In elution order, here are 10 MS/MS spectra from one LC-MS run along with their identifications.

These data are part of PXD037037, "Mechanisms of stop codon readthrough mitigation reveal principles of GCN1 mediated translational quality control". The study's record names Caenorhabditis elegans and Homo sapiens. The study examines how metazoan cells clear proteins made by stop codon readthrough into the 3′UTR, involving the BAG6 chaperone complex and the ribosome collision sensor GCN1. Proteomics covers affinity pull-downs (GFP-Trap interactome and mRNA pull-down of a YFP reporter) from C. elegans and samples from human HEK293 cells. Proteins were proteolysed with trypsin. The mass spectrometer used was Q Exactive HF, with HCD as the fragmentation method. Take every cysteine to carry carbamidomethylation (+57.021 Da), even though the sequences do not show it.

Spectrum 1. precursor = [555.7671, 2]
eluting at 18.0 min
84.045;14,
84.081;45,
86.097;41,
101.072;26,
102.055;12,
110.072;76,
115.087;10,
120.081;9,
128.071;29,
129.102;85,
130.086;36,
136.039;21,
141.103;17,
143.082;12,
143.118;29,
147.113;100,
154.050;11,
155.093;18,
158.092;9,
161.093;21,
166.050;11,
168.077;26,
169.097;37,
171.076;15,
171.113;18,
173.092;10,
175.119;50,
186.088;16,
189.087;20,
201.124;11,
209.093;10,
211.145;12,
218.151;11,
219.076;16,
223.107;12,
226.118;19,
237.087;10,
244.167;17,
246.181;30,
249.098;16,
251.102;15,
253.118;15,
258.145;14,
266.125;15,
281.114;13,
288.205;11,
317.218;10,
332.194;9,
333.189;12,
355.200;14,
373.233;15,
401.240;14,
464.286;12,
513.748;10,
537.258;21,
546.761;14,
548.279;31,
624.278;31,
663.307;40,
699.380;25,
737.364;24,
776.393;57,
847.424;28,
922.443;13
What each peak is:
- 175.119: y1
- 86.097: immonium L/I
- 624.278: y5
- 101.072: immonium Q
- 737.364: y6
- 161.093: a2
- 189.087: b2
- 171.076: b2-H2O
- 84.045: immonium Q-NH3
- 546.761: precursor-H2O(2+)
- 922.443: y8
- 158.092: y1-NH3
Best match: TSGQLSCTTR
Certainty: very likely, 90%
Not ruled out: nothing close
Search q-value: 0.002 | Residues whose order the peaks leave open: T1-S2, G3-Q4, S6-T9

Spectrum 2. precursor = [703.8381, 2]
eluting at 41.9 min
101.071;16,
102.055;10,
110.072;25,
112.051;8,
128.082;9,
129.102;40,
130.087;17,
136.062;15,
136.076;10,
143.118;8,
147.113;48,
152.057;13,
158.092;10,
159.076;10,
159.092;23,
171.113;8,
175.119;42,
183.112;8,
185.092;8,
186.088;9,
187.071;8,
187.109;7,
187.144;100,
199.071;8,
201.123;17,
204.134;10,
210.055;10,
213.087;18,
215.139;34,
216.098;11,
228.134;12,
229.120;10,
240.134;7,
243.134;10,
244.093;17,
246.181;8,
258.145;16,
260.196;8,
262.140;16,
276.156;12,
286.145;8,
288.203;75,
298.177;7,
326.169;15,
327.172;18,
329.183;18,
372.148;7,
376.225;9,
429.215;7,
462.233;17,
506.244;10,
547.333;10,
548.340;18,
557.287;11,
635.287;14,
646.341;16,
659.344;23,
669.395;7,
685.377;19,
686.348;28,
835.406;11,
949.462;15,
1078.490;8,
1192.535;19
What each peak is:
- 187.144: a2
- 147.113: y1
- 129.102: y1-H2O
- 215.139: b2
- 1192.535: y10
- 329.183: b3
- 130.087: y1-NH3
- 258.145: y2-H2O
- 635.287: y5
- 276.156: y2
- 835.406: y7
- 506.244: y4
- 102.055: immonium E
- 1078.490: y9
Best match: TLNENTVEETEK
Certainty: near certain, 99%
Not ruled out: nothing close
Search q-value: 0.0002 | Residues whose order the peaks leave open: T1-L2, E4-N5, T6-V7, E9-T10

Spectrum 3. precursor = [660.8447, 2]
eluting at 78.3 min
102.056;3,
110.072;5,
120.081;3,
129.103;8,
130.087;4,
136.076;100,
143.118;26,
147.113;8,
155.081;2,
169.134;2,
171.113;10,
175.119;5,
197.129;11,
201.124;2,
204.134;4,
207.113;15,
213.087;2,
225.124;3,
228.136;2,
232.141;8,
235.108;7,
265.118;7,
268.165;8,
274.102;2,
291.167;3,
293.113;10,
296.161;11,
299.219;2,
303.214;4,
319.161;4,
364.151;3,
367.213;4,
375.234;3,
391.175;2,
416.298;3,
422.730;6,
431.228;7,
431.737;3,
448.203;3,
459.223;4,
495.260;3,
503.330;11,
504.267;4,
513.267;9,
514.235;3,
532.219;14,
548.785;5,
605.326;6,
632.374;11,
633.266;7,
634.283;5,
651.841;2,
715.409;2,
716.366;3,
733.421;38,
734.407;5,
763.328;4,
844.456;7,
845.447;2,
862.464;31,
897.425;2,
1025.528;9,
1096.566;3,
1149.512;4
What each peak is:
- 136.076: immonium Y
- 733.421: y6
- 862.464: y7
- 207.113: b2-H2O
- 632.374: y5
- 503.330: y4
- 296.161: b3
- 197.129: a2
- 293.113: internal-YE
- 1025.528: y8
- 513.267: y8(2+)
- 129.103: y1-H2O
- 147.113: y1
- 268.165: a3
- 235.108: internal-AY
- 431.228: a4
- 844.456: y7-H2O
- 265.118: internal-YE-CO
- 605.326: y10(2+)
- 422.730: y7-H2O(2+)
- 548.785: y9(2+)
- 459.223: b4
- 130.087: y1-NH3
- 504.267: y8-H2O(2+)
- 367.213: y6(2+)
- 303.214: y2
- 102.056: immonium E
- 1096.566: y9
- 225.124: b2
- 431.737: y7(2+)
- 364.151: internal-AYE
- 416.298: y3
- 201.124: internal-SL
- 715.409: y6-H2O
- 651.841: precursor-H2O(2+)
Best match: [Gln->pyro-Glu]-QIAYETESLRK
Certainty: near certain, 99%
Not ruled out: nothing close
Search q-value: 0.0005 | Residues whose order the peaks leave open: none
Likely also present: AVGDTIEWEDGK, 2+, precursor 660.31. Ions: b2 171.113, y2 204.134, b3 228.136, y3 319.161, y4 448.203, y5 634.283, y6 763.328, y10 1149.512

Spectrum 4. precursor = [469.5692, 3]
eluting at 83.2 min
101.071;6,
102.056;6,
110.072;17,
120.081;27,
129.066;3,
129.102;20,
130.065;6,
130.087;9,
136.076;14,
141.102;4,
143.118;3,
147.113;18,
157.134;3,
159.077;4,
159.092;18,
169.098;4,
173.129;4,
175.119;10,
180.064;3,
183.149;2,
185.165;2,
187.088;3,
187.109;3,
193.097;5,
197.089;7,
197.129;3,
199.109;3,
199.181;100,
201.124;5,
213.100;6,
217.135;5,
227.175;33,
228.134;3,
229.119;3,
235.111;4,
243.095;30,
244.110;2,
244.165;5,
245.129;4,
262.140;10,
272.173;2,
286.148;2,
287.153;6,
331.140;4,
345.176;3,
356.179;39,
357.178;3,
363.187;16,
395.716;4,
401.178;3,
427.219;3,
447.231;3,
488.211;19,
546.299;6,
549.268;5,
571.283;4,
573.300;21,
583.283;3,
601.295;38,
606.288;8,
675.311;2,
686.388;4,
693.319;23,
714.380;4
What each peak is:
- 601.295: b5
- 693.319: y6
- 573.300: a5
- 129.102: y1-H2O
- 488.211: b4
- 147.113: y1
- 159.092: immonium W
- 363.187: y3
- 262.140: y2
- 130.087: y1-NH3
- 606.288: y5
- 102.056: a1
- 549.268: y4
- 686.388: a6
- 714.380: b6
- 331.140: internal-SGW
- 583.283: b5-H2O
- 401.178: b3
- 345.176: y3-H2O
- 286.148: b2
- 675.311: y6-H2O
Best match: ERDSLISGWTDK
Certainty: near certain, 99%
Not ruled out: nothing close
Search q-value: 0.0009 | Residues whose order the peaks leave open: E1-R2

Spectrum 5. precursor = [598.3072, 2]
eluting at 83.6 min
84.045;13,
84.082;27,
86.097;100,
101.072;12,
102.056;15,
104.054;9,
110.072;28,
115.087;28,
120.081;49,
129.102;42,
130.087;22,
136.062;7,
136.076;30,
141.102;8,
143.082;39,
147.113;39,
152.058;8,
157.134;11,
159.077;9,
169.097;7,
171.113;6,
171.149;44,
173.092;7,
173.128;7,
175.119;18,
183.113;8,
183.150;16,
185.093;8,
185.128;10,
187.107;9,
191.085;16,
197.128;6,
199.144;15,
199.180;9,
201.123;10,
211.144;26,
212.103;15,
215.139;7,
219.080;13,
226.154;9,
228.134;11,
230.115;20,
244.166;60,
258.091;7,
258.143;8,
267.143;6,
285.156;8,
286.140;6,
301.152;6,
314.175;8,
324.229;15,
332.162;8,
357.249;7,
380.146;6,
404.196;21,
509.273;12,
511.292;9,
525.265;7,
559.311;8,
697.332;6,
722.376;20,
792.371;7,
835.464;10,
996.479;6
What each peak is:
- 86.097: immonium L/I
- 244.166: y2
- 129.102: y1-H2O
- 147.113: y1
- 143.082: b2
- 136.076: immonium Y
- 115.087: a2
- 84.082: immonium K-NH3
- 130.087: y1-NH3
- 230.115: b3
- 722.376: y6
- 102.056: immonium E
- 212.103: b3-H2O
- 84.045: immonium E-H2O
- 835.464: y7
- 104.054: immonium M
- 226.154: y2-H2O
- 332.162: internal-SML
- 559.311: y5
- 380.146: internal-YSE
Best match: AASMLYSEVPK
Certainty: near certain, 99%
Not ruled out: nothing close
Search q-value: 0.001 | Residues whose order the peaks leave open: S7-V9

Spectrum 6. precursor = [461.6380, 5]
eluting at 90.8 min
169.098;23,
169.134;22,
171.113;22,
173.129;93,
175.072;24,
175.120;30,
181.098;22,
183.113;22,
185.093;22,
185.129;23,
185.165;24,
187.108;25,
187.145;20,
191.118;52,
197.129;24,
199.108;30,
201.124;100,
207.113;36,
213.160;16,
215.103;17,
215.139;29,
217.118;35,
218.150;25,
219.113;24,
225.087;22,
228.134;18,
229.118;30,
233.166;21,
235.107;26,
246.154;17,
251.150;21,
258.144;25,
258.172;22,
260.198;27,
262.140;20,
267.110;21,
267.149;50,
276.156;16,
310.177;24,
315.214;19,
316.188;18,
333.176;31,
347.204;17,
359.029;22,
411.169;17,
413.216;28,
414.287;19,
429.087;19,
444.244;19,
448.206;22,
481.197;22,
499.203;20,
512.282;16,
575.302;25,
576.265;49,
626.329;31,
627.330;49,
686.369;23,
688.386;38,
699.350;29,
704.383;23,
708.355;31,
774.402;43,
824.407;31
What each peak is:
- 576.265: y6
- 708.355: b13(2+)
- 333.176: y3
- 699.350: b13-H2O(2+)
- 258.144: y2-H2O
- 187.108: a2
- 310.177: b3-H2O
- 448.206: y4
- 215.103: b2
- 276.156: y2
Best match: VDLGRLHDLHGDSITVGADGEK
Certainty: very likely, 90%
Not ruled out: nothing close
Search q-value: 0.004 | Residues whose order the peaks leave open: V1-D2, L3-S13, I14-V16, G17-A18, E21-K22

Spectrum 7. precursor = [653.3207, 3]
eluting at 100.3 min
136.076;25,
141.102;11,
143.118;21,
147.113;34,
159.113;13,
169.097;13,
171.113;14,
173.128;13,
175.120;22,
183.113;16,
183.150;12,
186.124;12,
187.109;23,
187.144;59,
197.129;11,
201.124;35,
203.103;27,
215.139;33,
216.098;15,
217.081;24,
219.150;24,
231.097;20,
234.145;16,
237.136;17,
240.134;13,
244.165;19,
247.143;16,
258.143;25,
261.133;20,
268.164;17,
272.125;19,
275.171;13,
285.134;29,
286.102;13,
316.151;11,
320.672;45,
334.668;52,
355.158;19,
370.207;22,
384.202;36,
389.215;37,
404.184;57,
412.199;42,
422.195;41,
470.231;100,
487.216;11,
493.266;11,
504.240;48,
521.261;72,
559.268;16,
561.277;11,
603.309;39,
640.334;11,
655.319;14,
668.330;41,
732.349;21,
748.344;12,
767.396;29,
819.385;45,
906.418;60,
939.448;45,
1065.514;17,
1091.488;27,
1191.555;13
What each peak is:
- 470.231: b8(2+)
- 521.261: b4
- 906.418: y8
- 404.184: b3-H2O
- 334.668: b5(2+)
- 504.240: y4
- 939.448: b8
- 819.385: y7
- 668.330: b5
- 422.195: b3
- 603.309: y5
- 389.215: y3
- 384.202: b6(2+)
- 201.124: internal-LS
- 147.113: y1
- 285.134: b2
- 767.396: b6
- 258.143: y2-NH3
- 217.081: internal-SE
- 219.150: internal-VF-CO
- 732.349: y6
- 261.133: b4(2+)
- 272.125: internal-VGD
- 237.136: internal-HV
- 183.113: internal-LS-H2O
- 247.143: internal-VF
- 1191.555: y11
- 275.171: y2
- 173.128: internal-LS-CO
- 493.266: a4
- 316.151: internal-DLS
- 487.216: y4-NH3
- 640.334: a5
- 561.277: b10-H2O(2+)
Best match: HFHVFVGDLSSEVDNQK
Certainty: near certain, 99%
Not ruled out: nothing close
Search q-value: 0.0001 | Residues whose order the peaks leave open: H1-F2, G7-D8

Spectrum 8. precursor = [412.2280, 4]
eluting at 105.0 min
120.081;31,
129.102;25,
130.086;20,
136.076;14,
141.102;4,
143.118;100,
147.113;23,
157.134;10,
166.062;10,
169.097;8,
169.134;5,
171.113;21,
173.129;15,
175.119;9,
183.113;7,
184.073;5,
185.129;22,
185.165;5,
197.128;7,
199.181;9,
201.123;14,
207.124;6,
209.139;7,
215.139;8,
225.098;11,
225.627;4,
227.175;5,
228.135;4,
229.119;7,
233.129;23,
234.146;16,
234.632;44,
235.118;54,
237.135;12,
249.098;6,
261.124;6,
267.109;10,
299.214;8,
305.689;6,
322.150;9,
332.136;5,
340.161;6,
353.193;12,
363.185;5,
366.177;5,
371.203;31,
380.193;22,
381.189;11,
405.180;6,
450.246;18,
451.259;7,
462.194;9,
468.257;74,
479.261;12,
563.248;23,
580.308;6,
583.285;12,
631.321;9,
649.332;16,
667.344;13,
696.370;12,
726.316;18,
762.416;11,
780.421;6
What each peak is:
- 143.118: a2
- 468.257: y4
- 235.118: internal-PH
- 234.632: y4(2+)
- 371.203: y3
- 129.102: y1-H2O
- 147.113: y1
- 380.193: internal-LEH
- 171.113: b2
- 130.086: y1-NH3
- 450.246: y4-H2O
- 234.146: y2
- 173.129: internal-VT-CO
- 201.123: internal-VT
- 696.370: y6
- 237.135: internal-HV
- 479.261: internal-VLEH
- 353.193: y3-H2O
- 583.285: y5
- 225.098: internal-HS
- 267.109: internal-EH
- 322.150: internal-PHS
- 199.181: internal-LL-CO
- 209.139: internal-HV-CO
- 183.113: internal-VT-H2O
- 229.119: internal-LD
- 249.098: internal-EH-H2O
- 207.124: internal-PH-CO
- 227.175: internal-LL
- 366.177: internal-EHV
- 225.627: y4-H2O(2+)
Best match: AVLEHVTSLLDPHSK
Certainty: near certain, 99%
Not ruled out: nothing close
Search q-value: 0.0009 | Residues whose order the peaks leave open: A1-V2, L3-L9

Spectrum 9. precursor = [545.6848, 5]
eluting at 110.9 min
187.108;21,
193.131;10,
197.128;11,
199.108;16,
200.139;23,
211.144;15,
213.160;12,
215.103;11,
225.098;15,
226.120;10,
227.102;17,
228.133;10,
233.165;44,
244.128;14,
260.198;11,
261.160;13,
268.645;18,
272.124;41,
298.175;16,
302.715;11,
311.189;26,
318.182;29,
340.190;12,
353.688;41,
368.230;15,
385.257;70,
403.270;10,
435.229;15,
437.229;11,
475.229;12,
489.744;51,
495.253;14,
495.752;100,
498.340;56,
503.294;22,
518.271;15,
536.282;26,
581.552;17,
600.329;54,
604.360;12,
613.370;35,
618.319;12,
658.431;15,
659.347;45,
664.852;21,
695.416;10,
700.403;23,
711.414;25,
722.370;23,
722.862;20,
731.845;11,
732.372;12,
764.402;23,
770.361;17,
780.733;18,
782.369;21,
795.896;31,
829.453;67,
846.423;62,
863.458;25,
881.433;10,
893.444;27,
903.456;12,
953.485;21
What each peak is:
- 846.423: y14(2+)
- 600.329: y10(2+)
- 272.124: b3
- 795.896: y13(2+)
- 536.282: internal-PLSHT
- 722.370: y12(2+)
- 503.294: y4
- 664.852: y11(2+)
- 953.485: y16(2+)
- 780.733: y20(3+)
- 298.175: internal-PLS
- 244.128: a3
- 618.319: y5
- 881.433: b16-NH3(2+)
Best match: GDVLPLSHTITFDEPRQVTDAERK
Certainty: very likely, 90%
Not ruled out: nothing close
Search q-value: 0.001 | Residues whose order the peaks leave open: G1-V3, P5-H8, T9-I10, P15-T19, A21-K24

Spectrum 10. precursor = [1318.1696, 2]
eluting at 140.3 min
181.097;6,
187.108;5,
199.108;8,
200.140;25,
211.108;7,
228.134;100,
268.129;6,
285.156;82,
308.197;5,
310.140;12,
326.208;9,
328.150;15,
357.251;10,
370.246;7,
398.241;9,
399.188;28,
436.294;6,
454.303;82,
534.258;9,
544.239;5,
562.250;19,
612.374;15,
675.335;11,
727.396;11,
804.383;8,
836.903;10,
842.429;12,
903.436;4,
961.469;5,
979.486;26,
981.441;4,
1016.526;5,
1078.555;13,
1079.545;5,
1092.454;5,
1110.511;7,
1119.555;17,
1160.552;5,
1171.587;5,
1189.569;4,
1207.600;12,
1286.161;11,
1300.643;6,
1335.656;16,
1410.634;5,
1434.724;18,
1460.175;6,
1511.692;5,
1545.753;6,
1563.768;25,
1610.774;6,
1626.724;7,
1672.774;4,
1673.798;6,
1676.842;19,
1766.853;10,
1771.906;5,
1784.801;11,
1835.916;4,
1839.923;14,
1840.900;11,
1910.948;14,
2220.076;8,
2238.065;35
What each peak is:
- 228.134: b2
- 454.303: y4
- 285.156: b3
- 2238.065: y20
- 399.188: internal-PTEA
- 979.486: y9
- 200.140: a2
- 1563.768: y14
- 1676.842: y15
- 562.250: internal-PTEAY
- 1434.724: y13
- 1119.555: y20(2+)
- 1335.656: y12
- 612.374: y6
- 328.150: internal-PTE
- 1839.923: y16
- 1910.948: y17
- 1078.555: y10
- 310.140: internal-PTE-H2O
- 1207.600: y11
- 842.429: y8
- 727.396: y7
- 675.335: internal-PTEAYI
- 357.251: y3
- 398.241: b4
- 199.108: internal-PT
- 2220.076: y20-H2O
- 370.246: a4
- 211.108: b2-NH3
- 268.129: b3-NH3
- 436.294: y4-H2O
- 1545.753: y14-H2O
- 181.097: internal-PT-H2O
- 308.197: internal-PPI
- 961.469: y9-H2O
- 1189.569: y11-H2O
Best match: NIGLPTEAYIEVQEVHDDGTPPIK
Certainty: near certain, 99%
Not ruled out: nothing close
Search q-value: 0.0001 | Residues whose order the peaks leave open: N1-I2, P5-E7, G19-T20, P22-K24